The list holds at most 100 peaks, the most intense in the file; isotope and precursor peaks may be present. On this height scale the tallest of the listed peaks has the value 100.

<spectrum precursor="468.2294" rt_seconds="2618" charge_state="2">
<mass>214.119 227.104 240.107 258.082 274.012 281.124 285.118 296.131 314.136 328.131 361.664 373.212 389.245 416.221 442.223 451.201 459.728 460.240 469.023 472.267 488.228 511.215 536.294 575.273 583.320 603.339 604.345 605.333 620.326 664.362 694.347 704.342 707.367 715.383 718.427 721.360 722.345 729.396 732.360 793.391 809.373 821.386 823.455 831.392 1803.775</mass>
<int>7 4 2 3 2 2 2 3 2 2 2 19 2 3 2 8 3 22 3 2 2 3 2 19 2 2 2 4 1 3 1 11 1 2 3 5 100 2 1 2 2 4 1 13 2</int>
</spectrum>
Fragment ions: 214.119 is b2, 227.104 is PE internal, 314.136 is SPE internal, 373.212 is y3, 460.240 is y4, 575.273 is y5, 704.342 is y6-18, 722.345 is y6
Possible peptides:
* NVFDSPEK - 0.99
Elemental formula: C41H62N10O15
Precursor mass error: +5.0 ppm
Matched intensity: 66%
Backbone bonds with an ion: 4 of 7
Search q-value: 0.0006
Neutral mass: 934.444 Da

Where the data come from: Organism(s): Xenopus laevis. The sample: material: chromatin immunoprecipitate from sperm nuclei replicated in egg extract; extract: formaldehyde cross-linked chromatin immunoprecipitation, in-gel tryptic digest. Enzymatic digestion was performed using trypsin. Acquired on TripleTOF 4600.